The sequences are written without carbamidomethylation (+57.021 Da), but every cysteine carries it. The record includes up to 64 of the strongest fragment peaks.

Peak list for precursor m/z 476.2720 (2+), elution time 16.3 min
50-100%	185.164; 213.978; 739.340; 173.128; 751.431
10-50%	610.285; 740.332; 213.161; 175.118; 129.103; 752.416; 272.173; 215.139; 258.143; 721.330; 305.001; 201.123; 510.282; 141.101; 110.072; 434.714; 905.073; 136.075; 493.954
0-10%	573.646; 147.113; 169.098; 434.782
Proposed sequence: SLGAITHPR, firm
PTMs: none | Elemental formula: C41H70N14O12 | Backbone bonds with an ion: 5 of 8 | Order taken from the database: S1-L2, A4-I5, T6-H7
Ions assigned: imm H at 110.072, a2 at 173.128, y1 at 175.118, b2 at 201.123, b3 at 258.143, y2 at 272.173, y4 at 510.282, y7 at 751.431

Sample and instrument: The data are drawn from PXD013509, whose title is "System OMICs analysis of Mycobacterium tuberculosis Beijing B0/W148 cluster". Species: Mycobacterium tuberculosis. Sample details: material: cells; medium: Middlebrook 7H9 with OADC; extract: whole-cell lysate, in-gel trypsin digest. The digest was prepared with trypsin. MS instrument: Q Exactive.